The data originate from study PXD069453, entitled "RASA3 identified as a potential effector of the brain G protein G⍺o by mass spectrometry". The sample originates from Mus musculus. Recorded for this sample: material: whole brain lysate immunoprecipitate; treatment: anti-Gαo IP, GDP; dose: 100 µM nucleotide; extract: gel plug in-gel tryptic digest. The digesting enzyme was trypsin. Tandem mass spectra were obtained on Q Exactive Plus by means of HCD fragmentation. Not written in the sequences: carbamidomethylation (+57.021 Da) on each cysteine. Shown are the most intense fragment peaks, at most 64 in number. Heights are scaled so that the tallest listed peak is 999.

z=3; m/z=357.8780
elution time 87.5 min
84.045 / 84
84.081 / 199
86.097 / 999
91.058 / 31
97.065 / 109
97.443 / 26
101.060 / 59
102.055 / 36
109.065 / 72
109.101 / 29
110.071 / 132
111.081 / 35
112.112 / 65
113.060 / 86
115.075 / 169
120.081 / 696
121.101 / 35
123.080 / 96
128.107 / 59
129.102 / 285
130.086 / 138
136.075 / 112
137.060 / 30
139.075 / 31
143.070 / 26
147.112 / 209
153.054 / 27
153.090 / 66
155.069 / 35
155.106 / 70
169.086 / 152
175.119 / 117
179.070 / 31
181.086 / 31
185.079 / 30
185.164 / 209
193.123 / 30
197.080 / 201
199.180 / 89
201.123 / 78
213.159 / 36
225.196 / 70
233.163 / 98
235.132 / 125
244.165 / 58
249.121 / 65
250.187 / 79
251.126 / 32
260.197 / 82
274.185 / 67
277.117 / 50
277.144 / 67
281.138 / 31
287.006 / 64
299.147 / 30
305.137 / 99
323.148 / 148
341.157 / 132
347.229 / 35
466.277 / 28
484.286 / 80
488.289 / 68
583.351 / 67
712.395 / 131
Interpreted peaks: 147.112 [y1], 260.197 [y2], 347.229 [y3], 484.286 [y4], 583.351 [y5], 712.395 [y6], 213.159 [b2], 129.102 [y1-H2O], 130.086 [y1-NH3], 466.277 [y4-H2O], 185.164 [a2], 201.123 [int. SL], 249.121 [int. FE-CO], 277.117 [int. FE], 84.045 [immonium E-H2O], 84.081 [immonium K-NH3], 86.097 [immonium L/I], 102.055 [immonium E], 110.071 [immonium H], 120.081 [immonium F]
Best candidate: VLFEVHSLK
Match probability: 0.99
Mods: none
Molecular formula: C51H82N12O13
Share of listed intensity explained: 54%
Source protein: Nuclear receptor-binding protein 2 (Nrbp2, Q91V36)